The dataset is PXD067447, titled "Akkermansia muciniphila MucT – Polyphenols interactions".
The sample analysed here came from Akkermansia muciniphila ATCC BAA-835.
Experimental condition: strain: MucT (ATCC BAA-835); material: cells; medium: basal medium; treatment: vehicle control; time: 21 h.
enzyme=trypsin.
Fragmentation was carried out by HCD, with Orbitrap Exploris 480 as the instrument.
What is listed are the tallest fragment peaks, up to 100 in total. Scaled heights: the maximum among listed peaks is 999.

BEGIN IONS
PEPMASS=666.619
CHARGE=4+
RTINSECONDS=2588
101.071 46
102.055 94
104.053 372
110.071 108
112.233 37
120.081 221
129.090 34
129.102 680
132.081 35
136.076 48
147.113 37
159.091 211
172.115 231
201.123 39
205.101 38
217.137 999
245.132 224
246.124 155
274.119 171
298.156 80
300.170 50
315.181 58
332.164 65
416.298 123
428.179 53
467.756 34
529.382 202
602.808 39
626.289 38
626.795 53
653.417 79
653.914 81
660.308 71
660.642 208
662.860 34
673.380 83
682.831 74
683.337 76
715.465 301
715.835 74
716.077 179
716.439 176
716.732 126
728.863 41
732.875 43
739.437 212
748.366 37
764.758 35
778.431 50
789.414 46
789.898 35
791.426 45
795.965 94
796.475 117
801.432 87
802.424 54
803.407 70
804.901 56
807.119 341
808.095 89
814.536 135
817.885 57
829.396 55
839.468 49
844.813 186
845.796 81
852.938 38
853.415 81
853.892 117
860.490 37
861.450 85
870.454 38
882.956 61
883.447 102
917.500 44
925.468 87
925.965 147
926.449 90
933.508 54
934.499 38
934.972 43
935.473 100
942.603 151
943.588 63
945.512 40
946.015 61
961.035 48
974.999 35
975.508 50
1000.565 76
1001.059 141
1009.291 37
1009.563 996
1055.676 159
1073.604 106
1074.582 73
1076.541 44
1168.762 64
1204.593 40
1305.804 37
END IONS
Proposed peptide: MLSWKPSNEIGDHLLQVWLLRK (confident, 99%)
Explained intensity: 68% | Cleavages seen: 18 of 21 | Species: Akkermansia muciniphila | Residues the ladder does not order: S7-N8, G11-D12, L20-R21
Annotated peaks: 147.113 y1 | 416.298 y3 | 529.382 y4 | 715.465 y5 | 814.536 y6 | 942.603 y7 | 1055.676 y8 | 1168.762 y9 | 1305.804 y10 | 653.417 y10++ | 739.437 y12++ | 795.965 y13++ | 860.490 y14++ | 961.035 y16++ | 1009.563 y17++ | 673.380 y17+++ | 1073.604 y18++ | 716.077 y18+++ | 807.119 y20+++ | 844.813 y21+++ | 245.132 b2 | 332.164 b3 | 748.366 b13++ | 804.901 b14++ | 861.450 b15++ | 925.468 b16++ | 974.999 b17++ | 129.102 y1-H2O | 1000.565 y17-H2O++ | 1001.059 y17-NH3++ | 926.449 b8-H2O | 852.938 b15-NH3++ | 217.137 a2 | 201.123 internal LS | 246.124 internal SW-CO | 274.119 internal SW | 300.170 internal WL | 315.181 internal WK | 428.179 internal PSNE | 101.071 immonium Q | 102.055 immonium E | 104.053 immonium M | 110.071 immonium H | 159.091 immonium W | 653.914 y10++ isotope | 925.965 b16++ isotope | 975.508 b17++ isotope